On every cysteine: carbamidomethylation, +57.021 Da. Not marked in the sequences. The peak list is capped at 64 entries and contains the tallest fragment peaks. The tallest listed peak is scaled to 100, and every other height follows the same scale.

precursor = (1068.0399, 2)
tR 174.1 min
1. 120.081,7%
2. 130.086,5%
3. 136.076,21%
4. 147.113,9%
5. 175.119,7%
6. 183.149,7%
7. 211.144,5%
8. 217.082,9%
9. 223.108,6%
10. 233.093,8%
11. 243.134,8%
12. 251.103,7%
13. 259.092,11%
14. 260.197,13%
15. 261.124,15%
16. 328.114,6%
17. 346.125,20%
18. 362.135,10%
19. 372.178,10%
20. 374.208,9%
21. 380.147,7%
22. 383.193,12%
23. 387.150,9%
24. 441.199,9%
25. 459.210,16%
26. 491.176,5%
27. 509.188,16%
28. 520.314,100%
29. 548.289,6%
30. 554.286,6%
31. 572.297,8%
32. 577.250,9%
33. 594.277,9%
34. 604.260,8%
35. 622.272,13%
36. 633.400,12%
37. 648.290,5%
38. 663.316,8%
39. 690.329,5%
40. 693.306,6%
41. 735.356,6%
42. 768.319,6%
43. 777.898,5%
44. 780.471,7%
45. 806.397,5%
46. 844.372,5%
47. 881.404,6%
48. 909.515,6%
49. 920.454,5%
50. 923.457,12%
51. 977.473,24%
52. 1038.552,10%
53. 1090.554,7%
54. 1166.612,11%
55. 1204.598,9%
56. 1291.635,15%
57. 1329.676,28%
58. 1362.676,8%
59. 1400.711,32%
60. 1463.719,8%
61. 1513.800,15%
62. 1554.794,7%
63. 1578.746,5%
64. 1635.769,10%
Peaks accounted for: y1+ +K (147.113), y2+ +I (260.197), y4+ +PY (520.314), y5+ +L (633.400), y6+ +F (780.471), y7+ +E (909.515), y8+ +E (1038.552), y9+ +Q (1166.612), y10+ +Y (1329.676), y11+ +A (1400.711), y12+ +L (1513.800), b2+ +YS (251.103), b3+ +E (380.147), b4+ +E (509.188), b5+ +L (622.272), b6+ +L (735.356), b7+ +A (806.397), y1-NH3+ (130.086), b2-H2O+ (233.093), b3-H2O+ (362.135), b4-H2O+ (491.176), b5-H2O+ (604.260), a2+ (223.108), a5+ (594.277), internal-LP-CO (183.149), internal-LP (211.144), internal-SE (217.082), internal-EL (243.134), internal-EE (259.092), internal-PY (261.124), internal-SEE-H2O (328.114), internal-SEE (346.125), internal-EEL (372.178), internal-LPY (374.208), internal-QEE (387.150), internal-SEEL (459.210), Imm-F (120.081), Imm-Y (136.076)
Leading candidate: YSEELLAYQEEFLPYIK
Confidence: 0.90
Chemical formula: C102H147N19O31; Error: +6.7 ppm; Matched intensity: 70%; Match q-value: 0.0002; Protein match: Transferrin receptor protein 1 (TFRC, Q90997); Location: 630-646; Species: Gallus gallus

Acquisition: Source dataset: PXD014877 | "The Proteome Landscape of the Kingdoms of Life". A survey of the proteomes of about 100 taxonomically diverse organisms from all kingdoms of life (bacteria, archaea, protists, fungi, plants, animals), measured with one standardized workflow using a microstructured chromatography column. Eukaryotic digests were split into 8 high-pH reversed-phase fractions, while prokaryotes were measured as single runs. The data are used to compare proteome composition across species and to train peptide property prediction. Recorded for this sample: organism: Gallus gallus; fraction: high-pH fraction 7. Proteins were cut into peptides with trypsin. Fragmentation by HCD; spectra measured on Q Exactive.